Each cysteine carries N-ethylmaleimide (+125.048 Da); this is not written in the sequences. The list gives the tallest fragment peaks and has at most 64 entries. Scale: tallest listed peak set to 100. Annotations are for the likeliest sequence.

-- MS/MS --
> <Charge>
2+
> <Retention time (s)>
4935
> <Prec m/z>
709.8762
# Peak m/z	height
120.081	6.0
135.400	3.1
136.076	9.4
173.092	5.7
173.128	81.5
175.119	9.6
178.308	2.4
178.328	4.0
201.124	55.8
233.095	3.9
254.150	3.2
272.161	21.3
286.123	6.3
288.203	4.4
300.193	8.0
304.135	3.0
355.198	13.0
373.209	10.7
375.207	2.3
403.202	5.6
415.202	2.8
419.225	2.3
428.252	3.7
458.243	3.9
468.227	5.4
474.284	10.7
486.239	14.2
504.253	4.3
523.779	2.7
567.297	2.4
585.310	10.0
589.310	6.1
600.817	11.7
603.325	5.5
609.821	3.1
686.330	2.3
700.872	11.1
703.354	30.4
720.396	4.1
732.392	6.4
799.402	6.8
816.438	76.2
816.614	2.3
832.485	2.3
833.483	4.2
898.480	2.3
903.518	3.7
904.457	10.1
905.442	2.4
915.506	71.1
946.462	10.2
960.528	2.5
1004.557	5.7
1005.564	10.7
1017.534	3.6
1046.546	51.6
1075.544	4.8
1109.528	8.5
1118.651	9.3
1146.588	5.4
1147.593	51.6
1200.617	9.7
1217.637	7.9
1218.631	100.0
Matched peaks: {"y1": 175.119, "y2": 288.203, "y3": 474.284, "y4": 589.310, "y5": 703.354, "y6": 816.438, "y7": 915.506, "y8": 1046.546, "y8++": 523.779, "y9": 1147.593, "y10": 1218.631, "y10++": 609.821, "b2": 201.124, "b3": 272.161, "b4": 373.209, "b5": 504.253, "b6": 603.325, "y5-NH3": 686.330, "y7-NH3": 898.480, "y10-H2O": 1200.617, "y10-H2O++": 600.817, "b3-H2O": 254.150, "b4-H2O": 355.198, "b5-H2O": 486.239, "b6-H2O": 585.310, "a2": 173.128, "precursor-H2O++": 700.872, "internal-AT": 173.092, "internal-TM": 233.095, "internal-ATM-H2O": 286.123, "internal-ATM": 304.135, "internal-VATM": 403.202, "internal-DWI": 415.202, "internal-MVIN": 458.243}
Likeliest peptide: TVATMVINDWIR (prob. 0.99)
Formula: C63H103N17O18S
Calculated monoisotopic mass: 1417.7388 Da
Explained intensity: 82%

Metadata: Species listed for the study: Yarrowia lipolytica and Rhodotorula toruloides. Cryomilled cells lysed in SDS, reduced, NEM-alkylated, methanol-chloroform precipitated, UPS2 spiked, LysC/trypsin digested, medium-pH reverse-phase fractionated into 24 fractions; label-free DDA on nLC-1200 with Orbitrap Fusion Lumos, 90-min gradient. Sample details: strain: IFO0880; material: cells; method: label-free data-dependent acquisition, Orbitrap Fusion Lumos. Protein cleavage by trypsin. Which fragmentation method? HCD.